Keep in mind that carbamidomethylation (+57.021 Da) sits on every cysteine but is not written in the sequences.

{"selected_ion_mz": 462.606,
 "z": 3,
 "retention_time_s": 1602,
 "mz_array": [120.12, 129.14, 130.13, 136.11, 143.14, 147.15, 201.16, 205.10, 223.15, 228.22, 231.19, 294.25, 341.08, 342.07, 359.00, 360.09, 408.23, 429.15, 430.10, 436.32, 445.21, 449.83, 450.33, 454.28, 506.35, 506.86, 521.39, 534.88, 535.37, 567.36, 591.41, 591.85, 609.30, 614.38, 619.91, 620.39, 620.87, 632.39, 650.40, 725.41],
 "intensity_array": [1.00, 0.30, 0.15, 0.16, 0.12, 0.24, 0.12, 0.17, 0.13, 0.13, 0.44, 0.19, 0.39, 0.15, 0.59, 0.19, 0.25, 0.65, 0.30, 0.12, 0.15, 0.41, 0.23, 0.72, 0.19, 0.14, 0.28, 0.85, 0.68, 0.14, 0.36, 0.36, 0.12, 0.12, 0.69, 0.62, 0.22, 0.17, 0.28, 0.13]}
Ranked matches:
1. FGLGLGVVSQRPR, 99%
Modifications: none
Protein match: Helicase HerA central domain-containing protein (Nmar_1243, A9A1G0)
Taxon: Nitrosopumilus maritimus
Order not shown by the fragments: G6-R13
Identified fragments: {"120.12": "immonium F", "534.88": "y10^2", "619.91": "y12^2", "449.83": "y8^2", "591.85": "y11^2", "506.35": "y9^2", "205.10": "b2", "725.41": "b8-H2O or y6-NH3"}

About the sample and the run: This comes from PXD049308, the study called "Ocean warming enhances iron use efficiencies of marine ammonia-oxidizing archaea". The sample material stems from Nitrosopumilus maritimus SCM1. Sample conditions: strain: SCM1; material: whole cells; medium: trace metal clean medium with 1 mM ammonia. The sample was digested using trypsin. Source instrument: Orbitrap Fusion. Fragments were measured at unit resolution, so match them within 0.5 m/z.